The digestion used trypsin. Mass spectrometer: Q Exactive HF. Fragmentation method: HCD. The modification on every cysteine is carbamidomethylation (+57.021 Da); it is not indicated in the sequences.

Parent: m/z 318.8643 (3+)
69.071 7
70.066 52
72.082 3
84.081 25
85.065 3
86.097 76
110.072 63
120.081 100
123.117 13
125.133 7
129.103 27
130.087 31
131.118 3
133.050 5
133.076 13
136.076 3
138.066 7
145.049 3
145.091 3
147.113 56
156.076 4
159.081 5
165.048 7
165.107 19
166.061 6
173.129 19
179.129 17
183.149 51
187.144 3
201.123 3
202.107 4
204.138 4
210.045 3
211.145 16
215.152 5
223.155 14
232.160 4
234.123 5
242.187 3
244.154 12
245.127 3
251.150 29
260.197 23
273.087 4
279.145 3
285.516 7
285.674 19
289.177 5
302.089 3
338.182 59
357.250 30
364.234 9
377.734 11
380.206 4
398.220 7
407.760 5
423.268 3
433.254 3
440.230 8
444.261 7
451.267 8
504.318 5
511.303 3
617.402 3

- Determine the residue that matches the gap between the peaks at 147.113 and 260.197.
  A residue mass of 113.084, that of leucine or isoleucine (L/I), matches the observed gap of 113.084.

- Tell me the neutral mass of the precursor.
  The expression (m/z − 1.00728) × 3 evaluates to 953.571 Da.

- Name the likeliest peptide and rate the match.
  SLHIFPIK
How sure: 99%

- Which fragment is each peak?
  - 120.081: imm. F
- 86.097: imm. L/I
- 110.072: imm. H
- 338.182: b3
- 147.113: y1
- 70.066: imm. P
- 183.149: PI-CO internal
- 130.087: y1-NH3
- 357.250: y3
- 251.150: LH internal
- 129.103: y1-H2O
- 84.081: imm. K-NH3
- 260.197: y2
- 173.129: a2
- 179.129: y3²⁺
- 211.145: PI internal
- 223.155: LH-CO internal
- 377.734: y6²⁺
- 364.234: LHI internal
- 451.267: b4
- 398.220: HIF internal
- 504.318: y4
- 617.402: y5
- 511.303: LHIF internal
- 201.123: b2
- 245.127: FP internal
- 242.187: y2-H2O
- 423.268: a4
- 433.254: b4-H2O

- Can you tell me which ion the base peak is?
  That peak, m/z 120.081, is imm. F: the immonium ion of phenylalanine.

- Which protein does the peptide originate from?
  MOSC domain-containing protein (CELE_F22B8.7, O45394, Caenorhabditis elegans), residues 47 to 54.